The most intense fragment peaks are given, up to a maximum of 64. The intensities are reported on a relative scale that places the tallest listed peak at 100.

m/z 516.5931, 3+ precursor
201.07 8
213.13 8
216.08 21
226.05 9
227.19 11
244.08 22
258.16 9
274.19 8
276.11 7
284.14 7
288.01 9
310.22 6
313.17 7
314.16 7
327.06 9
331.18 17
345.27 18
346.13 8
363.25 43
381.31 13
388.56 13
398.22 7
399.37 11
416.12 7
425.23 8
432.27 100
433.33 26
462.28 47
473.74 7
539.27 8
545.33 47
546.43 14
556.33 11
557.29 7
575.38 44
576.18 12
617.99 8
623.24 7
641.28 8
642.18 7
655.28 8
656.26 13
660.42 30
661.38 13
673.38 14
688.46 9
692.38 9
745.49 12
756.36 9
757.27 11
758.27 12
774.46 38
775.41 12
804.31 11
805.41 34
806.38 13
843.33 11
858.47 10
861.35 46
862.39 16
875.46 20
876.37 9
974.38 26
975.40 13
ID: NETATGVTNDISAVR
How sure: 0.99
Formula: C62H106N20O26 | Error: -0.8 ppm | Intensity explained: 41% | Cleavages seen: 9 of 14 | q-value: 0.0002 | Neutral mass: 1546.757 Da | Cleavage: one end was not made by the enzyme | Order taken from the database: N1-E2, T3-A4, T5-V7, V14-R15
Marked peaks: {"216.08": "a2", "244.08": "b2", "274.19": "y2", "345.27": "y3", "398.22": "b4-H2O", "416.12": "b4", "432.27": "y4", "433.33": "y4 isotope", "545.33": "y5", "546.43": "y5 isotope", "556.33": "b6-H2O", "660.42": "y6", "661.38": "y6 isotope", "673.38": "b7", "774.46": "y7", "775.41": "y7 isotope", "858.47": "y8-NH3", "875.46": "y8", "876.37": "y8 isotope"}

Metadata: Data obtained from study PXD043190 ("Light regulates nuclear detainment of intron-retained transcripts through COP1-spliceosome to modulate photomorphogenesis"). Derived from Arabidopsis thaliana. The sample: genotype: DCS6 overexpression (YFP tag); treatment: immunoprecipitation bait DCS6 (YFP tag). Digestion protease: trypsin. The mass spectrometer used was Orbitrap Fusion, with HCD as the fragmentation method. Expect fragment mass errors of up to 0.5 m/z.